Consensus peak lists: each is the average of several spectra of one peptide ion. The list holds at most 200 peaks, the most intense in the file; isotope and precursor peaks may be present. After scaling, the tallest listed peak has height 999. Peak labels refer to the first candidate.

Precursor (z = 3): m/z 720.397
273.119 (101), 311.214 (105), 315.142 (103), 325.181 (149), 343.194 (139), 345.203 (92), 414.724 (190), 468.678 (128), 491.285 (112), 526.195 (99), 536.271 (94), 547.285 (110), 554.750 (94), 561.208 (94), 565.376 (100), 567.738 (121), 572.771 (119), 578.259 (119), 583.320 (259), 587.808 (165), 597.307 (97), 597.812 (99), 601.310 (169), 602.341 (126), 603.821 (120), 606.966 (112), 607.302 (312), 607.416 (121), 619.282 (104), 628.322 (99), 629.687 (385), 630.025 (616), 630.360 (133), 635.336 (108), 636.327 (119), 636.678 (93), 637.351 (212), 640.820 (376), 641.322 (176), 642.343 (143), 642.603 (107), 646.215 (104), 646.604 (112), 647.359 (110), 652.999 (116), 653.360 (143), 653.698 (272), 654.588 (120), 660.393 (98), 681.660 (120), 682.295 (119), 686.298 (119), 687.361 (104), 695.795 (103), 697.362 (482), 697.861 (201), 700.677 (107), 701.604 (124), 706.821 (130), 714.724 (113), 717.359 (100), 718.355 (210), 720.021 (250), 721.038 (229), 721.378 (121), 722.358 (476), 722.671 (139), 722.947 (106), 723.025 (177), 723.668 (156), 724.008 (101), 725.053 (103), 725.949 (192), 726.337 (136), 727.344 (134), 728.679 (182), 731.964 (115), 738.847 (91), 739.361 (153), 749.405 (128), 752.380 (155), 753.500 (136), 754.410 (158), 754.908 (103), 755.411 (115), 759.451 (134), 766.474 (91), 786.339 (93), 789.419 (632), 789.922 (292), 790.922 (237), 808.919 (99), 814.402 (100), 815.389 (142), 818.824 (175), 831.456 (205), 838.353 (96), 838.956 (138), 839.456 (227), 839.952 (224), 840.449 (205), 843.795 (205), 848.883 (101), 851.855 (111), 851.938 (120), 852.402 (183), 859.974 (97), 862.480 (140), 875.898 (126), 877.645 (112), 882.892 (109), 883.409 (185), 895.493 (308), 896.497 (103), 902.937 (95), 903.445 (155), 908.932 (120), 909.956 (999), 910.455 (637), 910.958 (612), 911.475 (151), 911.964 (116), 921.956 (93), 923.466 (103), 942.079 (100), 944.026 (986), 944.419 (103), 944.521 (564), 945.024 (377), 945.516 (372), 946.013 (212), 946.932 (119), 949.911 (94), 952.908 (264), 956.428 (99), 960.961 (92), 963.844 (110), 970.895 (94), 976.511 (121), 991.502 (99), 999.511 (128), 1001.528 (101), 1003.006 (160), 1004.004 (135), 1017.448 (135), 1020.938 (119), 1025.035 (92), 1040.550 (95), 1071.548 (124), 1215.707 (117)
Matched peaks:
  619.28 y5
  718.36 y6 +V
  831.46 y7 +L
  597.31 y10 2+ +PHQ
  640.82 y11 2+ +S
  697.36 y12 2+ +L
  789.42 y14 2+ +AL
  838.96 y15 2+ +V
  895.49 y16 2+ +L
  944.03 y17 2+ +P
  629.69 y17 3+
  273.12 b3 +SNA
  653.36 b7
  814.40 y7-NH3
  635.34 b7-H2O
  636.33 b7-NH3
  749.41 b8-NH3
  862.48 b9-NH3
  714.72 prec-NH3 3+
  607.42 int PLVALL
  597.81 y10 2+ M+1
  630.03 y17 3+ M+1
  630.36 y17 3+ M+2
  641.32 y11 2+ M+1
  697.86 y12 2+ M+1
  789.92 y14 2+ M+1
  839.46 y15 2+ M+1
  839.95 y15 2+ M+2
  840.45 y15 2+ M+3
  944.52 y17 2+ M+1
  945.02 y17 2+ M+2
  945.52 y17 2+ M+3
Best candidate: SNAPLVALLSPHQLVAQNMR
Posterior probability: 0.99
Could also be: none
Calculated mass: 2158.1681 Da

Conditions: Sample organism: Zea mays. Note that fragmentation was by CID.